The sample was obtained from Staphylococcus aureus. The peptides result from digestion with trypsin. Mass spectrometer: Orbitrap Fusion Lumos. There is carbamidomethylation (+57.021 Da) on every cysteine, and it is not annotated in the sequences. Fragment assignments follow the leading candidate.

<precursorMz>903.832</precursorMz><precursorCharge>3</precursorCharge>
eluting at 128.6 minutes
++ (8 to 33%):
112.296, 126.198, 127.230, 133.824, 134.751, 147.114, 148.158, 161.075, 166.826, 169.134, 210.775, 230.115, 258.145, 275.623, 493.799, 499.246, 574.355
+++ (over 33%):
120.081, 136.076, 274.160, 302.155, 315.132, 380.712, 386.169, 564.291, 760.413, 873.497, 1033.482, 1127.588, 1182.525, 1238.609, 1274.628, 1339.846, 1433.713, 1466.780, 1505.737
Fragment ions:
- 147.114: y1+ +K
- 574.355: y5+
- 1466.780: y13+
- 564.291: b5+
- 760.413: b7+ +PV
- 380.712: b7++
- 873.497: b8+ +L
- 493.799: b9++ +L
- 258.145: internal-GTV
- 136.076: Imm-Y
Suggested sequence: (ac)-HKAGQPVLLGTVAVETSEYISNLLK
Chance of being right: 0.25
Competing matches: HK(ac)AGQPVLLGTVAVETSEYISNLLK (confidence 0.15); another sequence or form (confidence 0.60)
Neutral mass: 2708.474 Da